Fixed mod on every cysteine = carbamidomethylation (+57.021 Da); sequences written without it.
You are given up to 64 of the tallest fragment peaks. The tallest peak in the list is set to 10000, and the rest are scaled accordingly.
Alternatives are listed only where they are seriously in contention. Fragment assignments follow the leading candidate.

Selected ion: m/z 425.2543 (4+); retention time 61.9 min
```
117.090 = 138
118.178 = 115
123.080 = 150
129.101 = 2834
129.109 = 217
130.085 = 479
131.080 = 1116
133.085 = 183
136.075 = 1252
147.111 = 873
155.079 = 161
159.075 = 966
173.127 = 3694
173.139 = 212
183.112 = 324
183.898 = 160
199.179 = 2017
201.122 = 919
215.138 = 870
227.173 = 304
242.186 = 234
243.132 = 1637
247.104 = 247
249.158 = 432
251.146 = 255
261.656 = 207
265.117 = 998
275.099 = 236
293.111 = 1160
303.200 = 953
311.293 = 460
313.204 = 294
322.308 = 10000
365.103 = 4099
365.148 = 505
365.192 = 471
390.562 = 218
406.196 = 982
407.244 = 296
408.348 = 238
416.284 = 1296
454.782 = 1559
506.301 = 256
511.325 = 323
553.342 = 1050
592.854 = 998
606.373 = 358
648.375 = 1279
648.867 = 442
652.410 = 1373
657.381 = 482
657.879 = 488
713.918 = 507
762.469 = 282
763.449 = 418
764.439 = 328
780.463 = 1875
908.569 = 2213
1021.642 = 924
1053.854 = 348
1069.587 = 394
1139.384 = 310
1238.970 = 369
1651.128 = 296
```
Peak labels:
ion	m/z
y1-H2O	129.101
y1-NH3	130.085
a2	131.080
immonium Y	136.075
y1	147.111
b2	159.075
y3	303.200
internal-QVH	365.192
internal-IEY	406.196
y4	416.284
y8++	454.782
y9++	511.325
y5	553.342
y10++	592.854
y11-H2O++	648.375
y11-NH3++	648.867
y6	652.410
y11++	657.381
y11++ isotope	657.879
y12++	713.918
y7-NH3	763.449
y7	780.463
y8	908.569
y9	1021.642
Top candidate: ASLIEYIKQVHLGVK
How sure: 99%
Modified residues: none | Elemental formula: C79H132N20O21 | Intensity explained: 43% | Measured neutral mass: 1696.988 Da | Order not shown by the fragments: A1-S2, G13-V14

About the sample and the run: The sample was sourced from Homo sapiens. Experimental condition: material: urine; method: MStern blot, Q Exactive, 75 min gradient, DDA. Cleavage enzyme: trypsin. Fragmentation was carried out by HCD.